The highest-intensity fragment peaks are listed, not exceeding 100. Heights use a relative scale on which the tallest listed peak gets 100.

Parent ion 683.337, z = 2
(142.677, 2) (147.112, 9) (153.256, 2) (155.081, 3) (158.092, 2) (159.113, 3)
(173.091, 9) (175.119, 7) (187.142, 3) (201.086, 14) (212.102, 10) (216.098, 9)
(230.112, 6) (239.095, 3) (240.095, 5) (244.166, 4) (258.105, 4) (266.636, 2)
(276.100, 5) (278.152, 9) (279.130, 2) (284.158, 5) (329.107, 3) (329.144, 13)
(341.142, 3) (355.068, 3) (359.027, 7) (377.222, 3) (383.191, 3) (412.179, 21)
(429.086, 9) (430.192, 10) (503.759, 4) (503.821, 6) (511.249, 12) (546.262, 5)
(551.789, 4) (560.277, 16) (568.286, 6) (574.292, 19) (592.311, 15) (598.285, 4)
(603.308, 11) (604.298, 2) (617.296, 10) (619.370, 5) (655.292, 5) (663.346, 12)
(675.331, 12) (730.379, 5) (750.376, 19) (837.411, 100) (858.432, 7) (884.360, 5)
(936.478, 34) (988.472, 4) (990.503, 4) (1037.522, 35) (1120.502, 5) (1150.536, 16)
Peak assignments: 147.112 = y1, 173.091 = a2, 201.086 = b2, 212.102 = QT-H2O internal, 216.098 = SAG internal, 230.112 = QT internal, 278.152 = y2, 329.144 = b3, 377.222 = y3, 412.179 = b4-H2O, 430.192 = b4, 511.249 = b5-H2O, 592.311 = y6, 598.285 = b6-H2O, 663.346 = y7, 750.376 = y8, 837.411 = y9, 936.478 = y10, 1037.522 = y11
Peptide call: AEQTVSSAGSAVMK
Confidence in the match: almost certain, 99%
Other candidates: n/a
Matched intensity: 60%
Bond coverage: 10 of 13
Observed mass: 1364.659 Da
Specificity: one end was not made by the enzyme
Stretches of unproven order: A1-E2, G9-A11

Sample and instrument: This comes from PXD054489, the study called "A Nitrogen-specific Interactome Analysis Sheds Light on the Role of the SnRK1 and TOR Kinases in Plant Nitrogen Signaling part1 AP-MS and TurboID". This one is from Arabidopsis thaliana. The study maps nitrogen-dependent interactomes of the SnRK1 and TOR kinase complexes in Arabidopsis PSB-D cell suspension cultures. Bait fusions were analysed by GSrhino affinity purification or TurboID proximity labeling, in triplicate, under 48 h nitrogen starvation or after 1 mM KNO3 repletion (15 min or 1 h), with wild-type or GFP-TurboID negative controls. The sample: strain: PSB-D cell culture; material: cell suspension culture cells. enzyme=trypsin. MS used: Q Exactive.